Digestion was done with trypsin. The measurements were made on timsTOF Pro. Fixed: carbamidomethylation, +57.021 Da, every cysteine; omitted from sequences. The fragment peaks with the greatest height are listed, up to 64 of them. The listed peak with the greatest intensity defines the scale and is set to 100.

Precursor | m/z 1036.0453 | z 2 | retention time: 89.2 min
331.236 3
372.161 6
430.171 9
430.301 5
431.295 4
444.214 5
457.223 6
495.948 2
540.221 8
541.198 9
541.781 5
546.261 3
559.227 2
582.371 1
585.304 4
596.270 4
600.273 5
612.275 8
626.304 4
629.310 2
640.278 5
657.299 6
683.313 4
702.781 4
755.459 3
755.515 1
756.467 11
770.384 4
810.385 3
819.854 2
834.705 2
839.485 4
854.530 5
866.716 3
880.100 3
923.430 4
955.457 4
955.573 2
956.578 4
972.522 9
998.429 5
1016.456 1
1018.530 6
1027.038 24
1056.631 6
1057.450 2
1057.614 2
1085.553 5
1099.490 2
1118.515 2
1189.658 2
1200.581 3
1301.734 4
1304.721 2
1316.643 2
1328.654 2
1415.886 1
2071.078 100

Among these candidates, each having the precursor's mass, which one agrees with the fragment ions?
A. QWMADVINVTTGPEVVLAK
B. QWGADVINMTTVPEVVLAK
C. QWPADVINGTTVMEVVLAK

The answer is B. b and y ions matched to peaks: 4 for A, 11 for B and 2 for C.

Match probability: 0.99
Assigned peaks: 331.236: y3; 372.161: b3; 430.171: internal-WGAD; 430.301: y4; 540.221: b5-H2O; 541.198: b5-NH3; 640.278: b6-NH3; 657.299: b6; 755.459: y7; 770.384: b7; 854.530: y8; 955.573: y9; 998.429: b9-NH3; 1027.038: precursor-H2O++; 1056.631: y10; 1099.490: b10-NH3; 1301.734: y12; 1316.643: b12; 2071.078: precursor